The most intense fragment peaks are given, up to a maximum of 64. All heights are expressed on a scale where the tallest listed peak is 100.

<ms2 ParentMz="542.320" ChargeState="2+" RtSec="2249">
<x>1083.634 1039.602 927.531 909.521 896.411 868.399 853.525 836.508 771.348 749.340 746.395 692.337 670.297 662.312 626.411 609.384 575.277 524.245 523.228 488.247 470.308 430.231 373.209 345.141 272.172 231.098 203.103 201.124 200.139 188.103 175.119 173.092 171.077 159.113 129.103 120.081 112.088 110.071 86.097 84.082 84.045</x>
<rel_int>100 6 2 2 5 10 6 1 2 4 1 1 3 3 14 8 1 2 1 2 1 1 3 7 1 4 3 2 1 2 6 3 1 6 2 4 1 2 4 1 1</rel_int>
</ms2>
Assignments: [(84.045, "immonium E-H2O"), (86.097, "immonium L/I"), (112.088, "immonium R-NH3"), (175.119, "y1+"), (203.103, "a2+"), (231.098, "b2+"), (345.141, "b3+"), (609.384, "y5-NH3+"), (626.411, "y5+"), (836.508, "y7-NH3+"), (909.521, "b8+"), (1083.634, "p+")]
Proposed sequence: TENIPVVRR
Estimated probability: 0.95
Source protein: Parafibromin (CDC73, Q6P1J9)
Location: 80-88
Species: Homo sapiens

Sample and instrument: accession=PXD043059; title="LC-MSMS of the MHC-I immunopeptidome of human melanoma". Taxonomy: Homo sapiens. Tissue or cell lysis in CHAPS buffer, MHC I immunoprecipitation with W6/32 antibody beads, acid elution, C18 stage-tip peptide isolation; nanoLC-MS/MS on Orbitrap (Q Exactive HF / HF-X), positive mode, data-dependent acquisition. Recorded for this sample: extract: MHC class I immunoprecipitated peptides. Protease treatment was omitted before the peptides were measured.